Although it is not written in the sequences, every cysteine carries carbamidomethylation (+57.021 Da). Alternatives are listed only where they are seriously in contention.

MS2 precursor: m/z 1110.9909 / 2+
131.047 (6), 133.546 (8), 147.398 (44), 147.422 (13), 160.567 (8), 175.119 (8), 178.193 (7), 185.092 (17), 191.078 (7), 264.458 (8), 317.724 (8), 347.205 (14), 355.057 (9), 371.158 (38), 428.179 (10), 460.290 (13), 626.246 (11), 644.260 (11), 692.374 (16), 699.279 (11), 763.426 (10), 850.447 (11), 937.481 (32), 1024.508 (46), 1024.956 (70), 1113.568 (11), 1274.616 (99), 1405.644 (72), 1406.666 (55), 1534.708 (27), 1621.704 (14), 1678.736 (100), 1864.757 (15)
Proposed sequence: ATPSGEGSEMYSSSSAMTLATR
Match probability: 99%
PTMs: none
Monoisotopic mass: 2219.9675 Da
Matched intensity: 72%
Bonds covered: 14 of 21
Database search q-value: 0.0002
Order taken from the database: A1-T2, P3-E6, Y11-S12, M17-T18, A20-T21
Peaks accounted for:
175.119	y_1
347.205	y_3
460.290	y_4
692.374	y_6
763.426	y_7
850.447	y_8
937.481	y_9
1024.508	y_10
1274.616	y_12
1405.644	y_13
1534.708	y_14
1621.704	y_15
1678.736	y_16
1024.956	y_20++
185.092	internal PS
371.158	internal PSGE
428.179	internal PSGEG

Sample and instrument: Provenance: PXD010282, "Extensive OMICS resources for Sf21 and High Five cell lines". Species in the dataset: Spodoptera frugiperda and Trichoplusia ni. Proteins were digested with trypsin. Peaks come from MaxQuant's processed lists, in which most multiply charged fragments are given as 1+.